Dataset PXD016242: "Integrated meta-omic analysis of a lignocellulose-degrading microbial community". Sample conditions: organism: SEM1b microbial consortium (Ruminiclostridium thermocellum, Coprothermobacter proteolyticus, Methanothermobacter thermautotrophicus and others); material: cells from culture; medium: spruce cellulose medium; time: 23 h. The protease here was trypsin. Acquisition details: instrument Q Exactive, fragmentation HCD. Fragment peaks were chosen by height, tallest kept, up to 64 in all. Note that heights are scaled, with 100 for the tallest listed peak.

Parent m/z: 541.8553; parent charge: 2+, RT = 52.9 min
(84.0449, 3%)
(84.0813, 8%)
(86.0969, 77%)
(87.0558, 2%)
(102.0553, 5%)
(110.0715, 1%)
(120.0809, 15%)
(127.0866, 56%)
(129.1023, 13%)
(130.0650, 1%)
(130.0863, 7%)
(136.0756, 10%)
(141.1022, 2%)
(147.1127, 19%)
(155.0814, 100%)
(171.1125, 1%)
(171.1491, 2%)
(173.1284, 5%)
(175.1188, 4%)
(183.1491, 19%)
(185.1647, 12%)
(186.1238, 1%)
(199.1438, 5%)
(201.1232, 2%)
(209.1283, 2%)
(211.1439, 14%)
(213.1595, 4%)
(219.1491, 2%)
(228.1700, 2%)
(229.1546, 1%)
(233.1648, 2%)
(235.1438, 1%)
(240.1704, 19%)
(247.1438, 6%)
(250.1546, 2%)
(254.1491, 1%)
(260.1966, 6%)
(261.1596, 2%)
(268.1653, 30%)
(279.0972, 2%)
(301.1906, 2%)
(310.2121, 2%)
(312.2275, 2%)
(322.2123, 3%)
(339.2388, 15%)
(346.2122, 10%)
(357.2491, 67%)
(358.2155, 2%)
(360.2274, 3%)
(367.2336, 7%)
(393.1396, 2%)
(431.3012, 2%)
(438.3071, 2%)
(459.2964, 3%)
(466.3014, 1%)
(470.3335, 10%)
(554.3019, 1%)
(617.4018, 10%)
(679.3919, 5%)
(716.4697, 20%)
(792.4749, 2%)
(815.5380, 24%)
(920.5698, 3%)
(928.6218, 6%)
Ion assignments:
147.1127  y1 +K
260.1966  y2 +L
357.2491  y3 +P
470.3335  y4 +L
617.4018  y5 +F
716.4697  y6 +V
815.5380  y7 +V
928.6218  y8 +I
155.0814  b2 +GP
268.1653  b3 +I
367.2336  b4 +V
466.3014  b5 +V
129.1023  y1-H2O
130.0863  y1-NH3
339.2388  y3-H2O
250.1546  b3-H2O
127.0866  a2
240.1704  a3
438.3071  a5
171.1491  VV-CO internal
183.1491  PI-CO internal
185.1647  IV-CO internal
199.1438  VV internal
211.1439  PI internal
213.1595  IV internal
219.1491  VF-CO internal
233.1648  FL-CO internal
247.1438  VF internal
261.1596  FL internal
310.2121  PIV internal
312.2275  IVV internal
346.2122  VVF internal
360.2274  VFL internal
459.2964  IVVF internal
84.0813  immonium K-NH3
86.0969  immonium L/I
120.0809  immonium F
Rank 1: GPIVVFLPLK
Match confidence: 99%
Alternative assignments: none close
Modifications: none
Calculated mass: 1081.6900 Da
Precursor mass error: +5.6 ppm
Share of listed intensity explained: 90%
Protein match: Transcriptional regulator (COPRO5265_1585, B5Y6G2)
Observed mass: 1081.696 Da